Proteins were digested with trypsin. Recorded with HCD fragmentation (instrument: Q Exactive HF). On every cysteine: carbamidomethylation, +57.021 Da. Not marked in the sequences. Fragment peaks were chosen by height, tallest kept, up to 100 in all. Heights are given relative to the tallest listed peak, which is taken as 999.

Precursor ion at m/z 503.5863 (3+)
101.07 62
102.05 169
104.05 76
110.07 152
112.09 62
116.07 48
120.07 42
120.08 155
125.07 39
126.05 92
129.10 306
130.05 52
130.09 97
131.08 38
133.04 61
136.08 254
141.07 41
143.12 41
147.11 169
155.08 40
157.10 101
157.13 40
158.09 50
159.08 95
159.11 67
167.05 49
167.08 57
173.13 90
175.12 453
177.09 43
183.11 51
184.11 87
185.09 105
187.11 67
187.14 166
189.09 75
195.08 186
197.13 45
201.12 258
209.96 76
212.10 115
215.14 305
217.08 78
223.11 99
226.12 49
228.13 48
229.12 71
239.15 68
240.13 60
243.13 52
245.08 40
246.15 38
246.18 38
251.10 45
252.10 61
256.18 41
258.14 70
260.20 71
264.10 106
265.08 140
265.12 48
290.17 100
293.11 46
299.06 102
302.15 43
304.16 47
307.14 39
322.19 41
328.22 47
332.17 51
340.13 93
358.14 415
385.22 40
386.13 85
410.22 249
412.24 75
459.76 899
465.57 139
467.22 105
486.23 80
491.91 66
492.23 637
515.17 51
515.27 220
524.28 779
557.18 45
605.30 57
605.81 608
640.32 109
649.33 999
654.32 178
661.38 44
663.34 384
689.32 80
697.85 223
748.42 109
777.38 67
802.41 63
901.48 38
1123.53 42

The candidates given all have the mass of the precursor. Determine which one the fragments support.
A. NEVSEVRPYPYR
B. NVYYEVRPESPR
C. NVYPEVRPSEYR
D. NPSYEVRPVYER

NPSYEVRPVYER, listed as D.

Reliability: high
Identified fragments:
175.12 y1
304.16 y2
467.22 y3
663.34 y5
332.17 y5(2+)
410.22 y6(2+)
459.76 y7(2+)
524.28 y8(2+)
605.81 y9(2+)
649.33 y10(2+)
697.85 y11(2+)
465.57 y11(3+)
212.10 b2
158.09 y1-NH3
802.41 y6-NH3
901.48 y7-NH3
515.27 y8-H2O(2+)
640.32 y10-H2O(2+)
195.08 b2-NH3
184.11 a2
157.10 internal PS-CO
167.08 internal PS-H2O
185.09 internal PS
197.13 internal PV
201.12 internal EV-CO
223.11 internal SY-CO
229.12 internal EV
251.10 internal SY
256.18 internal VR
265.12 internal YE-CO
293.11 internal YE
385.22 internal EVR
102.05 immonium E
112.09 immonium R-NH3
136.08 immonium Y